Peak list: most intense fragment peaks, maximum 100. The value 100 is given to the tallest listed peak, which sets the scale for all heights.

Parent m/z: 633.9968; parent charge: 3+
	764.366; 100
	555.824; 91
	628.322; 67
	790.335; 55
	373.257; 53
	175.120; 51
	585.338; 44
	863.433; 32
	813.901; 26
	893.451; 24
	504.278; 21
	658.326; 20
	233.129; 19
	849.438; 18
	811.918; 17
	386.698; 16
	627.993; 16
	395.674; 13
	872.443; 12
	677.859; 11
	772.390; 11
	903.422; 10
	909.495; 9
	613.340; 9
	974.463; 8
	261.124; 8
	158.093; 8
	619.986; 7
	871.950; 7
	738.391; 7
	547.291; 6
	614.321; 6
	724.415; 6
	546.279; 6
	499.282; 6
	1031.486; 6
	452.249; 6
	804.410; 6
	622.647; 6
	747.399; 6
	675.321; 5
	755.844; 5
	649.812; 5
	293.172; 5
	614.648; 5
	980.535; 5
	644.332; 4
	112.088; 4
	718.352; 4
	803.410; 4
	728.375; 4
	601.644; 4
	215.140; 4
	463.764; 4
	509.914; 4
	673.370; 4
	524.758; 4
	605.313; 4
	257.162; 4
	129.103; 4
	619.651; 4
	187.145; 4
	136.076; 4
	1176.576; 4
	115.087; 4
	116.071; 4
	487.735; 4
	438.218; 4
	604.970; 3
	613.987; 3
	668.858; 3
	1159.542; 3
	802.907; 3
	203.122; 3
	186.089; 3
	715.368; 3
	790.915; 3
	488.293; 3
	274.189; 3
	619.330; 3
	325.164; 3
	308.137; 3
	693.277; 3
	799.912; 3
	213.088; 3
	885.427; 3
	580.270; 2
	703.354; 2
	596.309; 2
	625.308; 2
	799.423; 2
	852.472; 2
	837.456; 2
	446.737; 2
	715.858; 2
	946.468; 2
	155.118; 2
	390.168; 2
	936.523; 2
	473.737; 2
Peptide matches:
  PYEREDLAGQRPDVVR (confident)
Elemental formula: C81H130N26O27; Monoisotopic mass: 1898.9599 Da; Mass error: +4.6 ppm; Bond coverage: 14 of 15; Source protein: Arylsulfatase I (ARSI, Q5FYB1); Observed mass: 1898.969 Da
Fragment annotation: {"immonium R-NH3": 112.088, "immonium Y": 136.076, "y1-NH3": 158.093, "y1": 175.120, "int. GQ": 186.089, "int. PD": 213.088, "a2": 233.129, "y2-NH3": 257.162, "b2": 261.124, "y2": 274.189, "y5^2": 293.172, "y3": 373.257, "b3": 390.168, "b6^2": 395.674, "y8^2": 463.764, "b8^2": 487.735, "y9^2": 499.282, "y13^3": 504.278, "y14^3": 547.291, "y10^2": 555.824, "b10^2": 580.270, "y5": 585.338, "y15^3": 601.644, "y11^2": 613.340, "prec-H2O^3": 627.993, "prec-NH3^3": 628.322, "b11-NH3^2": 649.812, "b11^2": 658.326, "y12-H2O^2": 668.858, "y12^2": 677.859, "y6-NH3": 724.415, "y13-NH3^2": 747.399, "b13^2": 764.366, "b6": 790.335, "y14-NH3^2": 811.918, "b14^2": 813.901, "y7-NH3": 852.472, "b15^2": 863.433, "y15-NH3^2": 893.451, "b7": 903.422, "y8-NH3": 909.495, "a8": 946.468, "b8": 974.463, "y9-NH3": 980.535, "b9": 1031.486, "b10": 1159.542}

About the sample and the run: The biological source of the sample is Homo sapiens. Precursor fragmentation: HCD.